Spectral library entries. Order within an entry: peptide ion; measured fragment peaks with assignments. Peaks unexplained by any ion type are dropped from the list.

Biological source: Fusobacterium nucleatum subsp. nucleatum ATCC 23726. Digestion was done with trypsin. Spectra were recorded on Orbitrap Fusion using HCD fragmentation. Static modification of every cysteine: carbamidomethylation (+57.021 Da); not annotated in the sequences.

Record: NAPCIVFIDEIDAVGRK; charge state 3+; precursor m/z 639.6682
158.092 (100) "a2"
186.087 (30) "b2"
360.235 (38) "y3"
371.175 (83) "internal PCI"
376.187 (14) "internal FID"
459.302 (20) "y4"
470.244 (52) "internal PCIV"
530.340 (91) "y5"
617.312 (38) "internal PCIVF"
645.369 (94) "y6"
758.454 (31) "y7"
887.496 (38) "y8"
1002.523 (83) "y9"
1115.606 (48) "y10"
1262.676 (76) "y11"
1361.743 (43) "y12"
1474.830 (15) "y13"
Confidence: firm, 99%